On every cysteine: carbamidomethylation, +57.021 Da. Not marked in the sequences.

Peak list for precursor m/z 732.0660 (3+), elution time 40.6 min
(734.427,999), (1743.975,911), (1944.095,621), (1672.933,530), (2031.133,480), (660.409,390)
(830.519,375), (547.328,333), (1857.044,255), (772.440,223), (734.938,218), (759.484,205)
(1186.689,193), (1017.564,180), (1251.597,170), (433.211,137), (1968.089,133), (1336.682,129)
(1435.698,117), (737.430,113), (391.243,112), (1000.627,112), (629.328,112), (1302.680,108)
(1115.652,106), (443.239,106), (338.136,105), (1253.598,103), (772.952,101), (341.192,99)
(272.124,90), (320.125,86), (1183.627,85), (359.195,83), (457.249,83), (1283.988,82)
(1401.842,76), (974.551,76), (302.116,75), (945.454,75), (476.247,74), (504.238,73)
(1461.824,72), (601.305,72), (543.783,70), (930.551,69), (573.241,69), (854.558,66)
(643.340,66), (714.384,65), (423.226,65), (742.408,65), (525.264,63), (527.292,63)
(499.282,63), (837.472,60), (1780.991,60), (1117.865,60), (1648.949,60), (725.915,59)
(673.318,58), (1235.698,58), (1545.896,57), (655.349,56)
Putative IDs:
  YSSLAEAASKADGLAVIGVLMK - 99%
Modifications: none; Formula: C97H164N24O31S; Monoisotopic mass: 2193.1715 Da; Error: +2.1 ppm; Matched intensity: 56%; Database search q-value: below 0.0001; Protein's organism: Homo sapiens; Measured neutral mass: 2193.176 Da; Residues whose order the peaks leave open: A7-K10, G18-V19, L20-K22
Fragment assignments:
AEA internal	272.124
b3-H2O	320.125
b3	338.136
SSLA internal	359.195
y3	391.243
b4-H2O	433.211
b5-H2O	504.238
y5	547.328
y6	660.409
y7	759.484
y16²⁺	772.440
y8	830.519
y10	1000.627
y11	1115.652
y12	1186.689
b13	1251.597
b15	1435.698
y17	1672.933
y18	1743.975
y19	1857.044
y20	1944.095
y21	2031.133

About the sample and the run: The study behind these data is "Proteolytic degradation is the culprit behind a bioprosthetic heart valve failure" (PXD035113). Sample origin: Homo sapiens. The study asks which factors drive structural valve deterioration of bioprosthetic heart valves fixed with ethylene glycol diglycidyl ether (EGDE) instead of glutaraldehyde. Proteomes of EGDE-treated bioprosthetic valves explanted because of structural valve deterioration were compared with native aortic valves excised for calcific aortic valve disease. Peptides were produced with trypsin as the protease. Instrument | maXis.